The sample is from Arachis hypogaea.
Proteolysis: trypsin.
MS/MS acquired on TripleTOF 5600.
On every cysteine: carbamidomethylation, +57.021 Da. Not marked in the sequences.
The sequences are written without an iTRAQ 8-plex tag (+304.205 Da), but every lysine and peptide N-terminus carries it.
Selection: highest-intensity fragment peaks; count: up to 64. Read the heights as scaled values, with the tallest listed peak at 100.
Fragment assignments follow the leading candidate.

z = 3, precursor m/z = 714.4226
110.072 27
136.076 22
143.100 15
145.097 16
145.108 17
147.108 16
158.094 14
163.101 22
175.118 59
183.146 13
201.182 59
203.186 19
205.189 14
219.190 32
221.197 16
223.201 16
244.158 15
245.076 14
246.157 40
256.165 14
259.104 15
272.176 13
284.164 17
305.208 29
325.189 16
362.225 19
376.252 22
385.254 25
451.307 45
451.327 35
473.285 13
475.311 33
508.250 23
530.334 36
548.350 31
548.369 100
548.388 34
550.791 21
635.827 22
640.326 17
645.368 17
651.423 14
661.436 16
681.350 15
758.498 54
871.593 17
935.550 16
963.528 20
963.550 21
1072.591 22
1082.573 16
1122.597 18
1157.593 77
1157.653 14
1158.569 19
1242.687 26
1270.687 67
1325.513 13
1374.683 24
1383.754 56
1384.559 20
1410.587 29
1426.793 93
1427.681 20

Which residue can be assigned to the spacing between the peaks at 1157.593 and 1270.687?
The peaks are 113.094 apart, matching leucine or isoleucine (L/I) with residue mass 113.084.

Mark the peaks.
451.33 = y1 | 548.37 = y2 | 758.50 = y4 | 871.59 = y5 | 963.53 = b5 | 550.79 = b6 2+ | 1157.59 = b7 | 1270.69 = b8 | 1383.75 = b9 | 1082.57 = b6-H2O | 1242.69 = a8 | 110.07 = imm H

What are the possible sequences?
REPFEHGLLPIPK (secure, 99%)

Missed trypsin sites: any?
Missed sites: 1, after R1.

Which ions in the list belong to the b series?
b5, b6, b7, b8 and b9.

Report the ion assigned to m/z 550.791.
m/z 550.791 is labelled b6 2+, which refers to the first 6 residues (REPFEH), charge 2+.